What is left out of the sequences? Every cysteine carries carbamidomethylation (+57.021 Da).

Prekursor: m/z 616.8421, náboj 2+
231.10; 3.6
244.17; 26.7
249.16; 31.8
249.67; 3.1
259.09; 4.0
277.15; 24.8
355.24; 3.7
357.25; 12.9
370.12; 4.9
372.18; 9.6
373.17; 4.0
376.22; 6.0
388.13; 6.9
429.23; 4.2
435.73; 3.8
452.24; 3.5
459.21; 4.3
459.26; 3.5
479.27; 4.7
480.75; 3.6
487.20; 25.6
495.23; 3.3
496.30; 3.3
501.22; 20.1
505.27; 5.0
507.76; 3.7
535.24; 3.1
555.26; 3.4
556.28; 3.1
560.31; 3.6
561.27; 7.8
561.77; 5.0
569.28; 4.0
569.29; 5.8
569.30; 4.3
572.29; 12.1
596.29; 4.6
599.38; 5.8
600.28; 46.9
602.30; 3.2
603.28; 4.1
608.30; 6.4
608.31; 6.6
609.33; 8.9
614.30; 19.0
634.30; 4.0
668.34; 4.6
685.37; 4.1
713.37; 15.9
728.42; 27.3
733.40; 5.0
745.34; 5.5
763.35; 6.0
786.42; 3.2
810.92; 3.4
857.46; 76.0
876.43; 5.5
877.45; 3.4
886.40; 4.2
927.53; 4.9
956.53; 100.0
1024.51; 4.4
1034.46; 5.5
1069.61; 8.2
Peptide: YLVEEEIIPK
Match probability: 0.99
Mods: none; Formula: C58H93N11O18; Monoisotopic mass: 1231.6700 Da; Explained intensity: 62%; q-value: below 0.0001; Neutral mass: 1231.670 Da; Residues whose order the peaks leave open: P9-K10
Fragment ions: 231.10 int. EE-CO | 244.17 y2+ | 249.16 a2+ | 259.09 int. EE | 277.15 b2+ | 357.25 y3+ | 370.12 int. EEE-H2O | 372.18 int. EEI | 376.22 b3+ | 388.13 int. EEE | 429.23 y7++ | 487.20 int. VEEE | 501.22 int. EEEI | 505.27 b4+ | 599.38 y5+ | 634.30 b5+ | 728.42 y6+ | 745.34 b6-H2O+ | 763.35 b6+ | 857.46 y7+ | 876.43 b7+ | 956.53 y8+ | 1069.61 y9+

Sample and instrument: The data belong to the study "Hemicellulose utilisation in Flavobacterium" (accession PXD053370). Taxon: Flavobacterium sp. F52. Conditions of this sample: material: whole cells; medium: minimal A medium with glucose. Proteins were cut into peptides with trypsin. For these measurements the instrument was Orbitrap Fusion.